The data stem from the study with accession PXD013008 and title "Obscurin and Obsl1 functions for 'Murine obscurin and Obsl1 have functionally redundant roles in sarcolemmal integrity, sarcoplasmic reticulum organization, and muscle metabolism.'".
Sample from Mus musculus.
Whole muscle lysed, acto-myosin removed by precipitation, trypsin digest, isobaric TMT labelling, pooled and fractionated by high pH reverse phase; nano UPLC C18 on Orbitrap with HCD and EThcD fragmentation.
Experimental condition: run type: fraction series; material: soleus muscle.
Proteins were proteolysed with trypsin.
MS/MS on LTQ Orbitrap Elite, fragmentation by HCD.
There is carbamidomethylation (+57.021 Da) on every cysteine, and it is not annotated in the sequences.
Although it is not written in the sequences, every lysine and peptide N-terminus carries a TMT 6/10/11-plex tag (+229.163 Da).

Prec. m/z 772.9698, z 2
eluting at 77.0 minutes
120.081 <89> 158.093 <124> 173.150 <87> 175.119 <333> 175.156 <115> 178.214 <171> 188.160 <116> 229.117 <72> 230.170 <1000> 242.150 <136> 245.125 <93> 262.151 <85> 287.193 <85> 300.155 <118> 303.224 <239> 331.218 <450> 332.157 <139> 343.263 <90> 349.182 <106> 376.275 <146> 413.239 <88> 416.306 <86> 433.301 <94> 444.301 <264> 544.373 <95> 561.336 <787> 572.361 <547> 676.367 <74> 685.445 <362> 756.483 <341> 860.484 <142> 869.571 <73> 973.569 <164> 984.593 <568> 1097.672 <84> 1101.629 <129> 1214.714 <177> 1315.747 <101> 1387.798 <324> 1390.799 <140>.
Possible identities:
1) TLQLALDLVSSR (prob. 0.90)
Modifications: only the fixed ones | Formula: C65[13C]4H122N17[15N]O21 | Calculated mass: 1543.9136 Da | Error: +7.4 ppm | Matched intensity: 80% | Bond coverage: 11 of 11 | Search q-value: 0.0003 | Protein: Coatomer subunit beta (Copb1, Q9JIF7) | Protein positions: 340-351 | Protein's organism: Mus musculus | Precursor neutral mass: 1543.925 Da | Order not shown by the fragments: none
Fragment annotation: 230.17 (intact tag), 561.34 (y5+), 984.59 (b7+), 572.36 (b3+), 331.22 (b1+), 685.45 (b4+), 756.48 (b5+), 175.12 (y1+), 444.30 (b2+), 303.22 (a1+), 1214.71 (y11+), 973.57 (y9+), 860.48 (y8+), 332.16 (y3-NH3+), 242.15 (int(LQ)), 1101.63 (y10+), 158.09 (y1-NH3+), 300.16 (int(ALD)), 349.18 (y3+), 245.13 (y2-NH3+), 413.24 (int(LALD)), 416.31 (a2+), 262.15 (y2+), 1097.67 (b8+), 676.37 (y6+), 869.57 (b6+), 229.12 (int(LD))